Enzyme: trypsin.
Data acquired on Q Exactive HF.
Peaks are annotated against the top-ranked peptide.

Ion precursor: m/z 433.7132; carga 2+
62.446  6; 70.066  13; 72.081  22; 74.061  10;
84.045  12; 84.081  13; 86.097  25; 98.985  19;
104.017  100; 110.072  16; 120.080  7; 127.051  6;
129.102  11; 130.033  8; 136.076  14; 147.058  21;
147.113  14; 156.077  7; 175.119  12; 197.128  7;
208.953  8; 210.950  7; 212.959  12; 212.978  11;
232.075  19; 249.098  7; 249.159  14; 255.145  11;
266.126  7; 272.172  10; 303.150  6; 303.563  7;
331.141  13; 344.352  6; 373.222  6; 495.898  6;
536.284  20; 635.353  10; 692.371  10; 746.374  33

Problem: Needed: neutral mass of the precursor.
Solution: 865.412 Da, obtained as 2 × (m/z − 1.00728).

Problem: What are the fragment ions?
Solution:
175.119  y1
272.172  y2
373.222  y3
536.284  y4
635.353  y5
692.371  y6
232.075  b2
331.141  b3
255.145  y2-NH3
147.058  a1
303.150  a3
70.066  immonium P
72.081  immonium V
74.061  immonium T
136.076  immonium Y

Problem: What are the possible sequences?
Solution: C[Propionamide]GVYTPR - almost certain